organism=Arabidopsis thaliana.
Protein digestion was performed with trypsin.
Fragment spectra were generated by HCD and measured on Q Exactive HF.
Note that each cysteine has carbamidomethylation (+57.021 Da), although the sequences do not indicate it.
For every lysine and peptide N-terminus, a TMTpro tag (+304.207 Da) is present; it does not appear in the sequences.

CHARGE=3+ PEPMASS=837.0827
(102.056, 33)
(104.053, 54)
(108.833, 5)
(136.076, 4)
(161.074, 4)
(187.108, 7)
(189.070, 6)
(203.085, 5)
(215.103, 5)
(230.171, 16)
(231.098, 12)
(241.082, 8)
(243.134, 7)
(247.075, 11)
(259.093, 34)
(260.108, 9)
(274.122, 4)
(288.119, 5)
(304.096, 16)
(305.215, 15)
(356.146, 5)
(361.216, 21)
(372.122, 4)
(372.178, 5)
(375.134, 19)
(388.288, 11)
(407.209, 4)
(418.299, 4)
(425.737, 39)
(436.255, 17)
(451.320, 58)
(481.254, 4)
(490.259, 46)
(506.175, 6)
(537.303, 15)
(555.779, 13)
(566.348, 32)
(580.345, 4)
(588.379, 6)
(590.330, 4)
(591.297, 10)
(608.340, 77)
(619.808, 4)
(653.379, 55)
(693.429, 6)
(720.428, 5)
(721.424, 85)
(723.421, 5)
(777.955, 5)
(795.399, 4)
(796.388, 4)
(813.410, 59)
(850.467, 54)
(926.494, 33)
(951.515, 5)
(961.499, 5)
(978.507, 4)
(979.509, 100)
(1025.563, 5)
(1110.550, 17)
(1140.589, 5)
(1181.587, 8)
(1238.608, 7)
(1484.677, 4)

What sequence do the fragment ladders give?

Precursor: m/z 837.0827; charge: 3+; neutral mass: 2508.226 Da.

y series (read from the C-terminus; start 19.018, water plus a proton):
y1 451.320: +432.302 = K(+304.21)
y2 566.348: +115.028 = D
y3 653.379: +87.031 = S
y4 813.410: +160.031 = C(+57.02)
y5 926.494: +113.084 = L/I
y6 1025.563: +99.069 = V
y7 1140.589: +115.026 = D
Step from the final y ion to the whole peptide (MH+): 1368.64 = a gap of unknown composition

b series, read from the N-terminus, starting from a proton (1.007):
b1 436.255: +435.248 = M with the terminal +304.21
b2 537.303: +101.048 = T
b3 608.340: +71.037 = A
b4 721.424: +113.084 = L/I
b5 850.467: +129.043 = E
b6 979.509: +129.042 = E
b7 1110.550: +131.041 = M
b8 1181.587: +71.037 = A
b9 1238.608: +57.021 = G
b11 1484.677: +246.069 = perhaps D + M (order unknown)

From b 1238.608, y 1140.589 and the neutral mass: 131.04 = M

Match = MTAIEEMAGMDVLCSDK, mass (calc.) = 2508.223 Da. Note that the steps do not separate L from I.

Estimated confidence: 99%
Peak annotations: 451.320 is y1; 566.348 is y2; 653.379 is y3; 813.410 is y4; 407.209 is y4++; 926.494 is y5; 1025.563 is y6; 1140.589 is y7; 436.255 is b1; 537.303 is b2; 608.340 is b3; 721.424 is b4; 850.467 is b5; 979.509 is b6; 1110.550 is b7; 1181.587 is b8; 1238.608 is b9; 1484.677 is b11; 795.399 is y4-H2O; 796.388 is y4-NH3; 590.330 is b3-H2O; 961.499 is b6-H2O; 580.345 is a3; 693.429 is a4; 951.515 is a6; 161.074 is int(GM-CO); 187.108 is int(DV-CO); 189.070 is int(GM); 203.085 is int(MA); 215.103 is int(DV); 231.098 is int(EE-CO); 241.082 is int(EE-H2O); 243.134 is int(IE); 247.075 is int(MD); 259.093 is int(EE); 260.108 is int(MAG); 274.122 is int(LC); 304.096 is int(GMD); 372.178 is int(IEE); 375.134 is int(AGMD); 102.056 is imm. E; 104.053 is imm. M; 305.215 is intact tag